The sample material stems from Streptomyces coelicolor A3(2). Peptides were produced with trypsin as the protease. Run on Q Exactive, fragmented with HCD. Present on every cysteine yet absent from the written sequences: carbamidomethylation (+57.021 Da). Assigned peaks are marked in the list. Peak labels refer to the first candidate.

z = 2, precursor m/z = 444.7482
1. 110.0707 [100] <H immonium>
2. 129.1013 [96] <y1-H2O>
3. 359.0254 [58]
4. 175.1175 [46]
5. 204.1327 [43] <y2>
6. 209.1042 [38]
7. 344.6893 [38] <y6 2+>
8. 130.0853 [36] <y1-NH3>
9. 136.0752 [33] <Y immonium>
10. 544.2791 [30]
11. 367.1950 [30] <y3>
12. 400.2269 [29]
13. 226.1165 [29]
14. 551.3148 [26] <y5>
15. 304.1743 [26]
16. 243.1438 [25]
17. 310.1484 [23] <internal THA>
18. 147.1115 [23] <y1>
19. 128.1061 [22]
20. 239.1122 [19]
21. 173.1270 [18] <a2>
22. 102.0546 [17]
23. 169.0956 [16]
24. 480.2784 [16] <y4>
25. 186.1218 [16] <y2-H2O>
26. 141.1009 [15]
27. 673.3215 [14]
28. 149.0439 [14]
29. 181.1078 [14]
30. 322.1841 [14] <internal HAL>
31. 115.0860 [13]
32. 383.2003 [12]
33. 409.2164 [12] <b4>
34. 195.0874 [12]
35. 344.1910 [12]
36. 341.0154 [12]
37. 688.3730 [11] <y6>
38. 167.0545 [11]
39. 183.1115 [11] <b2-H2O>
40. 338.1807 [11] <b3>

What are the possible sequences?
- VTHALYGK	secure

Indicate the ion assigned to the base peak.
Peak at m/z 110.0707, assigned H immonium: the immonium ion of histidine.

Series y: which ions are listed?
y1, y2, y3, y4, y5 and y6.

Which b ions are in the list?
b3 and b4.